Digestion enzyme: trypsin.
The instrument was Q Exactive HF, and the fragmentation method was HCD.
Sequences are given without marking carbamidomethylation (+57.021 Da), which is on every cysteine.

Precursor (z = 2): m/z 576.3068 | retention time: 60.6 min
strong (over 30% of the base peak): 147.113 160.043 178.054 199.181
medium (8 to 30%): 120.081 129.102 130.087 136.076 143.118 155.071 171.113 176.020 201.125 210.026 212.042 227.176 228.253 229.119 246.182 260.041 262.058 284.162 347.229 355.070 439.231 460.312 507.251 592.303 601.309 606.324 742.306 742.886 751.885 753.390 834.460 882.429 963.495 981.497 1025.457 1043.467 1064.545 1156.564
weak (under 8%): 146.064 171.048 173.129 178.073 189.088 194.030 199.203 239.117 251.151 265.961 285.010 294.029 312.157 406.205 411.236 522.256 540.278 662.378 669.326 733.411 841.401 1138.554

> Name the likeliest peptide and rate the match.
AVVEFVTSGSR
Probability: 0.99

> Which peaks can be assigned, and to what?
{"120.081": "immonium F", "143.118": "a2", "171.113": "b2", "406.205": "y4", "507.251": "y5", "606.324": "y6", "753.390": "y7", "882.429": "y8", "963.495": "y9-H2O", "981.497": "y9"}

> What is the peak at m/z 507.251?
The ion y5 gives the peak at m/z 507.251; it corresponds to the last 5 residues (TSGSR), charge 1+.

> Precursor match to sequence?
Compared with the calculated m/z (576.3064), the error amounts to +0.7 ppm.